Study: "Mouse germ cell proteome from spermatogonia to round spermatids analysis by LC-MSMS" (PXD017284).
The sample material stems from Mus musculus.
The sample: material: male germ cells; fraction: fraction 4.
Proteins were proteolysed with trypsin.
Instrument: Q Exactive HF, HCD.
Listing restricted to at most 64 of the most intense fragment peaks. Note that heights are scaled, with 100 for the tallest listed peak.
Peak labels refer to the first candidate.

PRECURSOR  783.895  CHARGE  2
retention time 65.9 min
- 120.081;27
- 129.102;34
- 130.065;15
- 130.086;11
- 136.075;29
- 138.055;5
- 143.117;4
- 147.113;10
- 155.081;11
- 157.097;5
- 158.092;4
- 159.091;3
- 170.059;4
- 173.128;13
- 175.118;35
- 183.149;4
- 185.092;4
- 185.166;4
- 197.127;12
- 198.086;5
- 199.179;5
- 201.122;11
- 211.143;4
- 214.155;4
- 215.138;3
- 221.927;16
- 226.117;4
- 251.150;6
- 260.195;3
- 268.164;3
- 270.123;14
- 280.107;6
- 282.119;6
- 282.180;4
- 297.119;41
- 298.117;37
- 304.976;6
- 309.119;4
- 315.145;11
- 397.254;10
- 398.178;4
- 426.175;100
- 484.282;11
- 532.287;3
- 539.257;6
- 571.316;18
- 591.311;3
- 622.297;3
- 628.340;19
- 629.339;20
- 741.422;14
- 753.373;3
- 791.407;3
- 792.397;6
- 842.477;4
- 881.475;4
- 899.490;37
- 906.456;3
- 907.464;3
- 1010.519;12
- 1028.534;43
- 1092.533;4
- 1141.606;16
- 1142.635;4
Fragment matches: y1 (147.11), y2 (260.20), y3 (397.25), y4 (484.28), y5 (571.32), y7 (741.42), y8 (842.48), y9 (899.49), y10 (1028.53), y11 (1141.61), b2 (298.12), b3 (426.18), b4 (539.26), y1-H2O (129.10), y1-NH3 (130.09), y9-H2O (881.48), y10-H2O (1010.52), b2-H2O (280.11), a2 (270.12), a3 (398.18), internal-IS-CO (173.13), internal-IS (201.12), internal-HL (251.15), internal-WQ (315.15), immonium W (159.09)
What it could be:
- [-17.0265]-QWQIEGTGISSHLK - 99%
Chemical formula: C70H107N19O22
Theoretical neutral mass: 1565.7838 Da
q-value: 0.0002
Protein: Ubiquitin carboxyl-terminal hydrolase 34 (Usp34, Q6ZQ93)
Residues: 1225-1238
Taxon: Mus musculus
Measured neutral mass: 1565.775 Da
Order not shown by the fragments: Q1-W2, G8-I9